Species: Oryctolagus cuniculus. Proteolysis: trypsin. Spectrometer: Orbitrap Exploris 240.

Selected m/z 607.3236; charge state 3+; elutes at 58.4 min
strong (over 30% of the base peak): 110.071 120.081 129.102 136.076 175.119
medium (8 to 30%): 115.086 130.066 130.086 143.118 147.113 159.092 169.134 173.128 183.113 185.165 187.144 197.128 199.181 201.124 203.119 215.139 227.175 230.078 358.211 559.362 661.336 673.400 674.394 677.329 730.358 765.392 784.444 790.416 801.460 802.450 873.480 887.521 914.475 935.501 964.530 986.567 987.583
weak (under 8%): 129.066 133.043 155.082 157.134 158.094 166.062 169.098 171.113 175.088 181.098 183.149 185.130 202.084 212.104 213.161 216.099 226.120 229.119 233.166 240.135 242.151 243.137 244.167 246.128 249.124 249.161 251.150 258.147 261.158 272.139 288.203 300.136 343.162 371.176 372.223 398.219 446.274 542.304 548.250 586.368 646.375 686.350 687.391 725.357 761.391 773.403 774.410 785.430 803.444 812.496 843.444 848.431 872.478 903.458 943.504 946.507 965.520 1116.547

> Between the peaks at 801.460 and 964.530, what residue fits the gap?
The step is 163.070; tyrosine (Y) has residue mass 163.063 and matches it.

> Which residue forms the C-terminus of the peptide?
Arginine, written R.

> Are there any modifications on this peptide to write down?
No, nothing to report.

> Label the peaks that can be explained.
- 175.119: y1
- 288.203: y2
- 586.368: y5
- 673.400: y6
- 801.460: y7
- 964.530: y8
- 646.375: y11++
- 242.151: b2
- 158.094: y1-NH3
- 946.507: y8-H2O
- 136.076: imm. Y

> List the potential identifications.
LQDGDLTLYQSNAILR
Probability correct: 0.99
Probably co-isolated: DNLAQDLGTLR [z=2] - b2 230.078, b3 343.162, y4 446.274, y8 873.480, y9 986.567